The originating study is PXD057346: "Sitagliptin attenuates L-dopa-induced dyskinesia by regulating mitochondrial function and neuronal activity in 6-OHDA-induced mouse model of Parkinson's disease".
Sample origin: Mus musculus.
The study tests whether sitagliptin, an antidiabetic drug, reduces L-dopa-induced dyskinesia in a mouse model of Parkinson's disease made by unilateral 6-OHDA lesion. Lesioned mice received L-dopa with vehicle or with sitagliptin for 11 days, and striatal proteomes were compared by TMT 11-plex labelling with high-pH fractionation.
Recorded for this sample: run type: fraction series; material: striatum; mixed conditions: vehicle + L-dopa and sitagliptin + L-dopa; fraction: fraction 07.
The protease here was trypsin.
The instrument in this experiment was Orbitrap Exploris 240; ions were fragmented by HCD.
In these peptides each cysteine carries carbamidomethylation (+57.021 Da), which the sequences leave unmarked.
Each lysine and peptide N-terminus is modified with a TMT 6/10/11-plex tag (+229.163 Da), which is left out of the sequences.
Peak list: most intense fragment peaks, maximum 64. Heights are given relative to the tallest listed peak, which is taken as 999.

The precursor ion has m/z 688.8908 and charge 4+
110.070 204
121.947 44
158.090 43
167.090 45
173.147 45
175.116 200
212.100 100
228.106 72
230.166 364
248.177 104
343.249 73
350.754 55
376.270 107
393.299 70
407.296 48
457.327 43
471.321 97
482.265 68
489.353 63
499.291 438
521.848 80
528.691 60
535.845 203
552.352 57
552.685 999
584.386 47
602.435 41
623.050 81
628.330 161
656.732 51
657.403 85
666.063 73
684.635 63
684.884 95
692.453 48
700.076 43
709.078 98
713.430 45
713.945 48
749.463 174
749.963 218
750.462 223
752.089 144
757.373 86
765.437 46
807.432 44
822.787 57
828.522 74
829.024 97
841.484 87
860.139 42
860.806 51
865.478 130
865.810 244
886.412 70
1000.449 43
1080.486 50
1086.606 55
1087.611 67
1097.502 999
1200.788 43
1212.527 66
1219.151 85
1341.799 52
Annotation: y1 +R 175.116, y4 +PNI 499.291, y5 +E 628.330, y6 +E 757.373, y7 +E 886.412, y8 +N 1000.449, y9 +P 1097.502, y10 +D 1212.527, b1 +L 343.249, b2^2 +K 350.754, b3^2 +L 407.296, b4^2 +Q 471.321, b5^2 +E 535.845, b8^2 +LKD 828.522, b8^3 552.685, b10^3 +PN 623.050, b11^3 +E 666.063, b12^3 +E 709.078, b13^3 +E 752.089, y1-NH3 158.090, y4-NH3 482.265, y9-NH3 1080.486, precursor-NH3^4 684.635, internal PN 212.100, cleaved tag 230.166, precursor-NH3^4 M+1 684.884, b8^2 M+1 829.024
Hits:
#1 LKLQELKDPNEEEPNIR - 99%
PTMs: only the fixed ones; Elemental formula: C113[13C]12H209N28[15N]3O37; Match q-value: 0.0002; Protein: Differentially expressed in FDCP 8 (Def8, Q99J78); Residues: 115-131; Species: Mus musculus; Order taken from the database: L6-K7, P14-I16
Likely also present: LIQEQHPEEELIK, 3+, precursor 688.72. Ions: y1 376.270, y2 489.353, b3 584.386, y3 602.435, b4 713.430, b5 841.484, y7 1086.606